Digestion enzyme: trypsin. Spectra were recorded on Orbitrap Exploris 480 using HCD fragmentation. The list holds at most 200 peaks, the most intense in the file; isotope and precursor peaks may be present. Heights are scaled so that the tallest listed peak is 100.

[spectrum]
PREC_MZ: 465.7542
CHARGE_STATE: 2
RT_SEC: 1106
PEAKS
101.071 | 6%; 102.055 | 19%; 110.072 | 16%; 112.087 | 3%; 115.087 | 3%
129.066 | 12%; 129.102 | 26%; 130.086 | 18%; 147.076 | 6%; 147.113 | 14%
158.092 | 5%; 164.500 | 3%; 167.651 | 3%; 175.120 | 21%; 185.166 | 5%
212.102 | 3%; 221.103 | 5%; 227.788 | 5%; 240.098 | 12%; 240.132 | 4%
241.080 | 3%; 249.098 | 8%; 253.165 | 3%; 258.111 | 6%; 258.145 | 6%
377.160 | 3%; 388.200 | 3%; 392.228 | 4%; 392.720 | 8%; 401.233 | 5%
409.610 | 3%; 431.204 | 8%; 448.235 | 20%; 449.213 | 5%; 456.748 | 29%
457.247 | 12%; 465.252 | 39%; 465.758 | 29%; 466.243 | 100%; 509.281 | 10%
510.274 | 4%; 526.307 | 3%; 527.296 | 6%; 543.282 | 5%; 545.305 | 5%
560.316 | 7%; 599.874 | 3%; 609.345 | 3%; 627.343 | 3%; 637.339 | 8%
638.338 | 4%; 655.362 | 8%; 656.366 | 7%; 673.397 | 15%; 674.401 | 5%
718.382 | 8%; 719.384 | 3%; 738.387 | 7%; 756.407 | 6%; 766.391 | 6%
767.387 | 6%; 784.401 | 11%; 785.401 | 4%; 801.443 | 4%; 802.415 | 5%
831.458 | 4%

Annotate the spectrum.
456.75 precursor-H2O(2+) | 465.76 precursor(2+) | 129.10 y1-H2O | 102.06 a1 | 130.09 y1-NH3 | 673.40 y5 | 147.11 y1 | 240.10 b2-H2O | 457.25 precursor-H2O(2+) 13C | 784.40 b6 | 509.28 b4-H2O | 655.36 b5 | 637.34 b5-H2O | 392.72 y6-NH3(2+) | 560.32 y4 | 101.07 immonium Q | 258.15 y2-H2O | 258.11 b2 | 527.30 b4 | 766.39 b6-H2O | 543.28 y4-NH3 | 401.23 y6(2+) | 674.40 y5 13C | 392.23 y6-H2O(2+) | 801.44 y6 | 510.27 b4-NH3 | 638.34 b5-H2O 13C | 785.40 b6 13C | 112.09 immonium R-NH3 | 526.31 int QLRQ | 241.08 b2-NH3

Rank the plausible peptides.
EQLRQEK
Conf.: confident

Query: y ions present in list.
y1, y4, y5 and y6.

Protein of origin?
Plectin (Plec, Q9QXS1), residues 1391 to 1397.

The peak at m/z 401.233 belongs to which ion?
m/z 401.233, ion y6(2+), the last 6 residues (QLRQEK), charge 2+.

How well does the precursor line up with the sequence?
The calculated m/z is 465.7538, so the error is +0.9 ppm.